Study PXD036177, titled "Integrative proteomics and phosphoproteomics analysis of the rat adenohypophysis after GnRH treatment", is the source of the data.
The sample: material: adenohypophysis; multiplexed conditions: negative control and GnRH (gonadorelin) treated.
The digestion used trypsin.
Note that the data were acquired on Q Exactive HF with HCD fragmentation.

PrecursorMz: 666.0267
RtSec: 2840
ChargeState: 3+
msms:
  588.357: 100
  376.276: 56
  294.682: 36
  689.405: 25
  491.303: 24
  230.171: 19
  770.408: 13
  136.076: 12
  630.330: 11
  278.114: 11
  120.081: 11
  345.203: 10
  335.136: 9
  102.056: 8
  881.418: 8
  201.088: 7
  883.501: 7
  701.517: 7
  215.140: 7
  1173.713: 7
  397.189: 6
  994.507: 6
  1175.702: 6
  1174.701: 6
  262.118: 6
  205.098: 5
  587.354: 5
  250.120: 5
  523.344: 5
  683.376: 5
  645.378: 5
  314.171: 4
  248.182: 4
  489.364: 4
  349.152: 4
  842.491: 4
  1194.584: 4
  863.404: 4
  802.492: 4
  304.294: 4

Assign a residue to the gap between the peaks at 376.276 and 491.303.
The gap amounts to 115.027; the matching residue is aspartate (D) at residue mass 115.027.

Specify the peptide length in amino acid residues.
Length: 17 residues.

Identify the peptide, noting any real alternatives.
* FGGYAQSGLLAEITPDK[+229.1629], probability 0.99

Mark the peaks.
- y1, 376.276
- y2, 491.303
- y3, 588.357
- y3 2+, 294.682
- y4, 689.405
- y4 2+, 345.203
- y5, 802.492
- b2, 205.098
- b3, 262.118
- b9, 881.418
- b10, 994.507
- b12, 1194.584
- b9-H2O, 863.404
- AE internal, 201.088
- IT internal, 215.140
- GGY internal, 278.114
- LAE internal, 314.171
- GGYA internal, 349.152
- imm(E), 102.056
- imm(F), 120.081
- imm(Y), 136.076
- cleaved tag, 230.171

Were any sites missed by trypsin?
Count: 0.

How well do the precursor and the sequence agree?
Calculated m/z 666.0245 implies an error of +3.3 ppm.

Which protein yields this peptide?
Maltose/maltodextrin-binding periplasmic protein (malE, P0AEX9, Escherichia coli), residues 93 to 109.

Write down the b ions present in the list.
b2, b3, b9, b10 and b12.